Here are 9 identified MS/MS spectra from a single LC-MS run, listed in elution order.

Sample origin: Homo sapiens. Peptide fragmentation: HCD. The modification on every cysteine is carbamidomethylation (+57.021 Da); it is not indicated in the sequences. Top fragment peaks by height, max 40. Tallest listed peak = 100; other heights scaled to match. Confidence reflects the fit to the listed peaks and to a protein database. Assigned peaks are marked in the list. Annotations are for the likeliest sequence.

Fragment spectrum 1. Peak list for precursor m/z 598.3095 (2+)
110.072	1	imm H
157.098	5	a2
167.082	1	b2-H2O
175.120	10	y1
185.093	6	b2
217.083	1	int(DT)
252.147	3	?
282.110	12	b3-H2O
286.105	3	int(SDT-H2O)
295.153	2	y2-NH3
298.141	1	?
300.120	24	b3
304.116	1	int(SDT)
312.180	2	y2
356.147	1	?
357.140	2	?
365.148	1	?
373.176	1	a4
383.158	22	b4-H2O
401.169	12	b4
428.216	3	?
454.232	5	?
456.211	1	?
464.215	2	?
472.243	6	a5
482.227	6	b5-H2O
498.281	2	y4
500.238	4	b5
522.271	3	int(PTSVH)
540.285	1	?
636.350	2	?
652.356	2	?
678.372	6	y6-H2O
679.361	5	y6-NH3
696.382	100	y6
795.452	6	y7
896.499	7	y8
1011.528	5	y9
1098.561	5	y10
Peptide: PSDTVPTSVHR (confidence 0.99)
Mods: none; Error: +4.3 ppm

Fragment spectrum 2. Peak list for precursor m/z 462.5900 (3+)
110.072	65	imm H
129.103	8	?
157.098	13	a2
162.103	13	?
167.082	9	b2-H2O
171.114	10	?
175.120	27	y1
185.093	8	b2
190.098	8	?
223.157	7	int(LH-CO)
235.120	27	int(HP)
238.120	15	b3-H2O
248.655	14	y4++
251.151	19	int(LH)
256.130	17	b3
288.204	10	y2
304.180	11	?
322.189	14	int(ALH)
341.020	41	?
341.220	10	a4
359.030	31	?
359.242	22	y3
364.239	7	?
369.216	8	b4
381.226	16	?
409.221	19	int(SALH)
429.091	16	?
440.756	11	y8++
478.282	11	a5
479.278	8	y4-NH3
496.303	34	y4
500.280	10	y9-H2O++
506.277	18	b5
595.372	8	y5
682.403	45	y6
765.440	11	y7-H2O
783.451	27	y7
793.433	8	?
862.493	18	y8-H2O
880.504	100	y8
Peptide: PSALHPTSVHALR (confidence 0.90)
Mods: none; Error: -6.7 ppm

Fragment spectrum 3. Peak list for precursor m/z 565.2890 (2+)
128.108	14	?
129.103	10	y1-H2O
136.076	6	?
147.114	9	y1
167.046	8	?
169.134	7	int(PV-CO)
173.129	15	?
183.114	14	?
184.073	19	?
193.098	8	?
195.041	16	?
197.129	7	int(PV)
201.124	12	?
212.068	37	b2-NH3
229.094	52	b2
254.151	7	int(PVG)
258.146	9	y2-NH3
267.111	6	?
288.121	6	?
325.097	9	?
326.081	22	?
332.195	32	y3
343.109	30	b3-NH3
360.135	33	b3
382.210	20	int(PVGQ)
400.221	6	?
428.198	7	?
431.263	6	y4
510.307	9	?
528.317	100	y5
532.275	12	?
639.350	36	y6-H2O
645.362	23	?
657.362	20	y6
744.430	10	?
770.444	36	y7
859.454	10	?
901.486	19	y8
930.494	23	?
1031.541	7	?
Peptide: NNMLEPVGQK (confidence 0.99)
Mods: none; Error: +3.3 ppm

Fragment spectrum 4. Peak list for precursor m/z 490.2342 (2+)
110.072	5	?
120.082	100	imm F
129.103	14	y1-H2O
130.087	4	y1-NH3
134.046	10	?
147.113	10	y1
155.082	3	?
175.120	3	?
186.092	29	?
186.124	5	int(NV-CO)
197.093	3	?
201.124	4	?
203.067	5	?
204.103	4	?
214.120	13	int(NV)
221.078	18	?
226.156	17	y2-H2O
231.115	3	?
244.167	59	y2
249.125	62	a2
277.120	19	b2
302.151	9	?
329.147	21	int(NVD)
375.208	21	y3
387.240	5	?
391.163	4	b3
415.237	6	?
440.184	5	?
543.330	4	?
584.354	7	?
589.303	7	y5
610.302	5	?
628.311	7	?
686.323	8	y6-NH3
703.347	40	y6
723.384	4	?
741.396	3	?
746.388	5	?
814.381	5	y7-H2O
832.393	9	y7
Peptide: FENVDMPK (confidence 0.99)
Mods: none; Error: +5.9 ppm

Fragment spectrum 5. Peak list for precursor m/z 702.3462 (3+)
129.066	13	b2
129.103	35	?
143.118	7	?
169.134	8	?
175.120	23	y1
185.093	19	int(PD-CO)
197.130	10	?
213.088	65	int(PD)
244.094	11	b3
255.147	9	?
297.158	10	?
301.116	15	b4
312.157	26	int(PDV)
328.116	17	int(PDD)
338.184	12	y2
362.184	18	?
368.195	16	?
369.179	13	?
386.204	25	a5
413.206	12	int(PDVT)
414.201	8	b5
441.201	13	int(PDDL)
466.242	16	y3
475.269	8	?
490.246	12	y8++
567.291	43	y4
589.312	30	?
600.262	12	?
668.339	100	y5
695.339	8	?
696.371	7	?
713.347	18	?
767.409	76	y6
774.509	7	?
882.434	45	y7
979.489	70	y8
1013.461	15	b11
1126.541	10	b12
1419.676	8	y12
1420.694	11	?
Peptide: AGN(+0.98)GIGSKPDDLPDVTTQYR (confidence 0.99)
Mods: deamidation on N3; Error: +4.5 ppm

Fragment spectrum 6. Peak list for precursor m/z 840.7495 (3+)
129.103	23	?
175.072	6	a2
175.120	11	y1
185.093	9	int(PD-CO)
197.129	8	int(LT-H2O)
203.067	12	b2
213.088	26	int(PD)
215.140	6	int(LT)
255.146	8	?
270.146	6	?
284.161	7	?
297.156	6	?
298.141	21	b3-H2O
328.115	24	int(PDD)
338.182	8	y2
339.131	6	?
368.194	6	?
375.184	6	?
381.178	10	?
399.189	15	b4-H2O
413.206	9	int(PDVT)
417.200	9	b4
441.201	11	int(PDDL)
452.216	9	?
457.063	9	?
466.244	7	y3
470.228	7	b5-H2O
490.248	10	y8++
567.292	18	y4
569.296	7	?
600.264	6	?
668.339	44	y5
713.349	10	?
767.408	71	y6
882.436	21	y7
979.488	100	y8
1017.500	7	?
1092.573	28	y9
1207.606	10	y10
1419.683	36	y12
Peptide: DSLTAGNGIGSKPDDLPDVTTQYR (confidence 0.99)
Mods: none; Error: +5.0 ppm

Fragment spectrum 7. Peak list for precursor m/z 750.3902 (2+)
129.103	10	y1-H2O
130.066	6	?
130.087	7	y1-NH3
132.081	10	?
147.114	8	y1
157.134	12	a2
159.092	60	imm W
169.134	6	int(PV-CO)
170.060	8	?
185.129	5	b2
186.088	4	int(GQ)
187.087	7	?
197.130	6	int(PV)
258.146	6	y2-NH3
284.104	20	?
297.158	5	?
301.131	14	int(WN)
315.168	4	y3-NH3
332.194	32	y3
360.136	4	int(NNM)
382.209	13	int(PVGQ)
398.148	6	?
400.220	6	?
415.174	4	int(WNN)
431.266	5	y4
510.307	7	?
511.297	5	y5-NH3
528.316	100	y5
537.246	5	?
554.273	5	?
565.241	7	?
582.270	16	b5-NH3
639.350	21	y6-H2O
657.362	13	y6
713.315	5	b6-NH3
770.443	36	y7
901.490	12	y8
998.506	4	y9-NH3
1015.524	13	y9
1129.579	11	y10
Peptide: ALWNNMLEPVGQK (confidence 0.99)
Mods: none; Error: +3.7 ppm

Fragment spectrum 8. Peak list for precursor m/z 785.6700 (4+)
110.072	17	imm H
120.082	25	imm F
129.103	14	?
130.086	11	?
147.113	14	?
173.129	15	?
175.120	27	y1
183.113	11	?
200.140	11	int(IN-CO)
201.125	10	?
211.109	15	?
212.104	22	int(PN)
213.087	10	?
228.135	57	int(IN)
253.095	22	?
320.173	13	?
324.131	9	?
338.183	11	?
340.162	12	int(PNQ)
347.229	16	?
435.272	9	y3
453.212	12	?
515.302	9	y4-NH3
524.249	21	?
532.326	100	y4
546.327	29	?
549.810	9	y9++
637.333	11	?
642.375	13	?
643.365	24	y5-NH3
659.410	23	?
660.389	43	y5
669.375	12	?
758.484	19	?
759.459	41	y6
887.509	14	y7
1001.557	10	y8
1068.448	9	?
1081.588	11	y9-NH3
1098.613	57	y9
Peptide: (+42.01)-QKTTRHKFENKINITCPNQVQPFLR (confidence 0.90)
Mods: acetylation on the N-terminus; Error: -0.0 ppm

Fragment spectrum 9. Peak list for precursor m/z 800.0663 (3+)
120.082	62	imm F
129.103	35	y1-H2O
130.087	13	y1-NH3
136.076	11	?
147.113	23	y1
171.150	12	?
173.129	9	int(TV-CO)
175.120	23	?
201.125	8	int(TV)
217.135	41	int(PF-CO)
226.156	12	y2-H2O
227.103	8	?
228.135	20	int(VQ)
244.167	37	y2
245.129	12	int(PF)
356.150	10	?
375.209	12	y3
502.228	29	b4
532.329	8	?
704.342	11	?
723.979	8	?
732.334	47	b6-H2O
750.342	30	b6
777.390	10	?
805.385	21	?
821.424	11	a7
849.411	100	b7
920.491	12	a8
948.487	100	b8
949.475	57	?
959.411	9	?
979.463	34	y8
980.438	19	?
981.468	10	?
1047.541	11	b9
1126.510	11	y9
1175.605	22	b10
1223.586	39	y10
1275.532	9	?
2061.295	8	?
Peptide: TREDFTVVVQPFFENVDMPK (confidence 0.99)
Mods: none; Error: +4.0 ppm